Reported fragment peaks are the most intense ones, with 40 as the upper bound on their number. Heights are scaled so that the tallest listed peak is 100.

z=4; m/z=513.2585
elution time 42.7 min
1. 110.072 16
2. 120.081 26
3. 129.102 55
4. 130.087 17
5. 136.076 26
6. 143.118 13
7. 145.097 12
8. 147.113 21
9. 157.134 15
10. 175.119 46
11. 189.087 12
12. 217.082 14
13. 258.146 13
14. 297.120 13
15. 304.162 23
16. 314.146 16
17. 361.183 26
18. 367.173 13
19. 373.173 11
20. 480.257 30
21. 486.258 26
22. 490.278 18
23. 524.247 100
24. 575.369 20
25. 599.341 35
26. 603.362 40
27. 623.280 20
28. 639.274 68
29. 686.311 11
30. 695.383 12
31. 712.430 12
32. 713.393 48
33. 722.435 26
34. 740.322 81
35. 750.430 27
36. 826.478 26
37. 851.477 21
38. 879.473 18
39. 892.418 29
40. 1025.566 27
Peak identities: [(175.119, "y1+"), (304.162, "y2+"), (623.280, "y5+"), (157.134, "a2+"), (120.081, "imm. F")]
Potential peptides: {"ALVKDETNEIADKFGDER": "60%"}
Observed mass: 2049.005 Da
Probably co-isolated: DKEIILLGTAHISK/3 at m/z 513.31, with y1+ 147.113, b3+ 373.173, b4+ 486.258, b5+ 599.341, y7+ 713.393, y8+ 826.478

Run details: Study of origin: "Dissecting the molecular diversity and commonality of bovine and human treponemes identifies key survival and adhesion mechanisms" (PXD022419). Recorded for this sample: organism: Treponema phagedenis; material: cell pellet. Protein cleavage by trypsin. What were the spectra measured on? Q Exactive.